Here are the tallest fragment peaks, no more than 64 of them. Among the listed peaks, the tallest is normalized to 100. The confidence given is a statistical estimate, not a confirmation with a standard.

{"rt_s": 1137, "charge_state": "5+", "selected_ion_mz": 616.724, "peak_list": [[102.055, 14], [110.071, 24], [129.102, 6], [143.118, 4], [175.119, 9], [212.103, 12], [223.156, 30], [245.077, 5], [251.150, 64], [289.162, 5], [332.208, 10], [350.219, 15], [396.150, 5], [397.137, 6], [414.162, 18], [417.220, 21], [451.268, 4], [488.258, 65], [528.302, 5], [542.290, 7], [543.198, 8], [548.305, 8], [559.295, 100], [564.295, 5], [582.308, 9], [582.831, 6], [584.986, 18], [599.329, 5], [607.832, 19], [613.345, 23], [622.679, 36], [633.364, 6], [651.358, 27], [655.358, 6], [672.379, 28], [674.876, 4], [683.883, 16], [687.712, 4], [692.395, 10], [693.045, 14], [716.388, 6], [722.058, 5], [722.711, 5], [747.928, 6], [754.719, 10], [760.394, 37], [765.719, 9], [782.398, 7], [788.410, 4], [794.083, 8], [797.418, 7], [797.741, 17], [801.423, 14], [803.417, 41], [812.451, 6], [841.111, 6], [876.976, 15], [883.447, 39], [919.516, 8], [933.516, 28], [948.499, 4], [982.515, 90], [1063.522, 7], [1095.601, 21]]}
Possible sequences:
1. TVRRPQANLQTTKEEIPNSDELAAQNR - 99%
Elemental formula: C127H215N43O46
Matched intensity: 50%
Bonds covered: 16 of 26
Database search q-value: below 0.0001
Source protein: Protein translocase subunit SecA (secA, F0RFD6)
Location: 1033-1059
Organism: Cellulophaga lytica
Observed mass: 3078.584 Da
Stretches of unproven order: T1-Q10, P17-N18
Matched peaks: 102.055 = imm(E), 175.119 = y1, 212.103 = int(PN), 245.077 = int(DE), 289.162 = y2, 414.162 = int(PNSD), 417.220 = y3, 488.258 = y4, 559.295 = y5, 582.831 = b10^2+, 584.986 = b15^3+, 622.679 = b16^3+, 633.364 = b11^2+, 655.358 = y6-17, 672.379 = y6, 674.876 = b12-18^2+, 683.883 = b12^2+, 693.045 = b18^3+, 722.058 = b19^3+, 747.928 = b13^2+, 760.394 = b20^3+, 801.423 = y7, 803.417 = b21^3+, 812.451 = b14^2+, 841.111 = b22^3+, 876.976 = b15^2+, 933.516 = b16^2+
Likely also present: HLVTMPHIER, charge 2, m/z 616.83; its peaks: 251.150 = b2, 350.219 = b3, 451.268 = b4, 582.308 = b5, 651.358 = y5, 782.398 = y6, 883.447 = y7, 982.515 = y8, 1095.601 = y9

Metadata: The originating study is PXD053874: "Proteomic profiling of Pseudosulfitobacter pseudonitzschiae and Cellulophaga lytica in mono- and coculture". Organisms in this study: Cellulophaga lytica and Pseudosulfitobacter pseudonitzschiae. Recorded for this sample: material: cells from agar colonies; medium: RMAR agar (1.2% agar). Proteins were proteolysed with trypsin. Instrument = Orbitrap Exploris 480; fragmentation = HCD.